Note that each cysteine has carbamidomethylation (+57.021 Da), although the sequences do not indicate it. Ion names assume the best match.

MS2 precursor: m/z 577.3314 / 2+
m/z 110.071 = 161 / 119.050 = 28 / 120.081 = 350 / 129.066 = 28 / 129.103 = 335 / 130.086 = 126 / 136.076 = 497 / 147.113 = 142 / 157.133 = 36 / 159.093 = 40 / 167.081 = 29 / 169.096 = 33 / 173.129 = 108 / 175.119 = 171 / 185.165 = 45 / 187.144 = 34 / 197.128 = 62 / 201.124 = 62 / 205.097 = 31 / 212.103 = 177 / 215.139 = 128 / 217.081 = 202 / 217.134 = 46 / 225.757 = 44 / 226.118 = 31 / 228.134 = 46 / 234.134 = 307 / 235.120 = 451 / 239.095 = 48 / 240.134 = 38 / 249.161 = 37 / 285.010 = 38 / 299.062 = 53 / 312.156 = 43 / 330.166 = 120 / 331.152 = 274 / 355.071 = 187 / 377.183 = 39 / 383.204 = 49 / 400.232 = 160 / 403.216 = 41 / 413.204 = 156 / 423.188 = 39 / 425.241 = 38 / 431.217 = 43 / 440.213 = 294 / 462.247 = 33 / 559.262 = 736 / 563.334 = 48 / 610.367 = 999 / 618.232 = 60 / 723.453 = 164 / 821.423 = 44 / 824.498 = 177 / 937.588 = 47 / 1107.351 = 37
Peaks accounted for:
- y5+, 610.367
- b2+, 217.081
- y7+, 824.498
- y1+, 175.119
- y6+, 723.453
- y3+, 400.232
- b4-H2O+, 413.204
- b3+, 330.166
- y3-NH3+, 383.204
- y8+, 937.588
- b4+, 431.217
- b3-H2O+, 312.156
- a4+, 403.216
Putative peptide: TDLTLPLPQR - 99%
Modifications: none
Share of listed intensity explained: 30%
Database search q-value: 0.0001
From protein: mitogen-activated protein kinase kinase (LeMKK2, Q66MH8)
Stretches of unproven order: T1-D2, P6-L7, P8-Q9

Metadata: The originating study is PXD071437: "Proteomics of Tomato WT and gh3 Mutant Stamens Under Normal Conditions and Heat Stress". The sample originates from Solanum lycopersicum. Sample details: strain: Micro-Tom; material: stamens from 10 mm floral buds. Digestion enzyme: trypsin. Measurements were performed with Q Exactive as the instrument.